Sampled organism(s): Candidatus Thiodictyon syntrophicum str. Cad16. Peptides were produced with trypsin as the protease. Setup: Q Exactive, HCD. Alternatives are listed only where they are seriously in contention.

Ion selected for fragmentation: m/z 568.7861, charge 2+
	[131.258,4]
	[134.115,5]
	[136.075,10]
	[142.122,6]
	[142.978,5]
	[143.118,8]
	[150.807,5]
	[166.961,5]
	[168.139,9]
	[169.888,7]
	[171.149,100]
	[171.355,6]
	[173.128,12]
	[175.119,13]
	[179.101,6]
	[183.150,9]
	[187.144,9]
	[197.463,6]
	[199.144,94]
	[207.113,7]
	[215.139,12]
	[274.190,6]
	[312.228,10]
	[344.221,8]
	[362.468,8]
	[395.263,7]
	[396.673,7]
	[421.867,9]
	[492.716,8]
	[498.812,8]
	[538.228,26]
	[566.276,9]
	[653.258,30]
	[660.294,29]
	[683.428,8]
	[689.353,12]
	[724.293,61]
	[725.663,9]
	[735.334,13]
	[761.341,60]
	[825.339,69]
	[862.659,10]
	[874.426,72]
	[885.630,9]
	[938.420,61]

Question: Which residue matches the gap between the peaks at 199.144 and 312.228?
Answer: Taking the difference yields 113.084, in agreement with leucine or isoleucine (L/I), residue mass 113.084.

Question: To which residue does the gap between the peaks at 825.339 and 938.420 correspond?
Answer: Gap 113.081: leucine or isoleucine (L/I), residue mass 113.084.

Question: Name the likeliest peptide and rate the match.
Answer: VVITADESM[Oxidation]R
Confidence in the match: 99%

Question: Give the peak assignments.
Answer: 171.149 is a2, 175.119 is y1, 187.144 is int IT-CO, 199.144 is b2, 215.139 is int IT, 312.228 is b3, 395.263 is b4-H2O, 538.228 is y4, 653.258 is y5, 660.294 is y6-CH4SO, 724.293 is y6, 761.341 is y7-CH4SO, 825.339 is y7, 874.426 is y8-CH4SO, 938.420 is y8

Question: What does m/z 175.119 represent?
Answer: That peak, m/z 175.119, is y1: the last residue (R), charge 1+.

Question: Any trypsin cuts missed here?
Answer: No missed sites.

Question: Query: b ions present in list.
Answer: b2 and b3.

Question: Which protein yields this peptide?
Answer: Acetyl-coenzyme A synthetase (acsA, A0A2K8UFN0), residues 183 to 192.